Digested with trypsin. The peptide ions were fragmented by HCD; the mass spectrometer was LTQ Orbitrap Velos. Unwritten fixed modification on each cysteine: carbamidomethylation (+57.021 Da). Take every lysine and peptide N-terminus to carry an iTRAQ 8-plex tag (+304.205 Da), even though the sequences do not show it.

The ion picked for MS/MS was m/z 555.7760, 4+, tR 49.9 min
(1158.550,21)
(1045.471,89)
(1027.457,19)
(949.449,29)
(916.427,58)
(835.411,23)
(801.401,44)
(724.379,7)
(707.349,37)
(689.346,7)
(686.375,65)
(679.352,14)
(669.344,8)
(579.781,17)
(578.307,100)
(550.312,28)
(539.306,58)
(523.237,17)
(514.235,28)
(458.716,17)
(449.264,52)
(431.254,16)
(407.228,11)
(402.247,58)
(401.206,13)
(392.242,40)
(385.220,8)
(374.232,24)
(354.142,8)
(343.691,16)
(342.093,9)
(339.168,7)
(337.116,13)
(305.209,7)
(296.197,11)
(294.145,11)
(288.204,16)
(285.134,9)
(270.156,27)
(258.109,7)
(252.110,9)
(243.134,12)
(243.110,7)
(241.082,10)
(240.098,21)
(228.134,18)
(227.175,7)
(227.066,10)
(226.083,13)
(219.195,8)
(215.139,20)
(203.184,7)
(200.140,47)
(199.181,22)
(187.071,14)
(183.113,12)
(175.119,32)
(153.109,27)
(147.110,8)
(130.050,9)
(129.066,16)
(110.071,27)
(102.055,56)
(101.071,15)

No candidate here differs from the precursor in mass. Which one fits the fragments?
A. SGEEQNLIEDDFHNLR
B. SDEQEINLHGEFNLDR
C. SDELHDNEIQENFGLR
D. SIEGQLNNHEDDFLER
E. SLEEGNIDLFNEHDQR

It's A: SGEEQNLIEDDFHNLR. Count of matched b and y ions: 21 for A, 2 for B, 4 for C, 3 for D and 2 for E.

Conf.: 99%
What each peak is: [(101.071, "imm Q"), (102.055, "imm E"), (110.071, "imm H"), (175.119, "y1"), (187.071, "internal-GE"), (199.181, "internal-LI-CO"), (200.140, "internal-NL-CO"), (215.139, "internal-IE-CO"), (227.175, "internal-LI"), (228.134, "internal-NL"), (240.098, "internal-EQ-H2O"), (243.110, "internal-QN"), (243.134, "internal-IE"), (252.110, "internal-HN"), (258.109, "internal-EQ"), (270.156, "y4++"), (285.134, "internal-FH"), (288.204, "y2"), (305.209, "cleaved tag"), (343.691, "y5++"), (385.220, "y3-NH3"), (392.242, "b1"), (401.206, "y6++"), (402.247, "y3"), (431.254, "b2-H2O"), (449.264, "b2"), (458.716, "y7++"), (514.235, "y8-H2O++"), (523.237, "y8++"), (539.306, "y4"), (550.312, "a3"), (578.307, "b3"), (579.781, "y9++"), (669.344, "y5-NH3"), (679.352, "a4"), (686.375, "y5"), (689.346, "b4-H2O"), (707.349, "b4"), (801.401, "y6"), (835.411, "b5"), (916.427, "y7"), (949.449, "b6"), (1027.457, "y8-H2O"), (1045.471, "y8"), (1158.550, "y9")]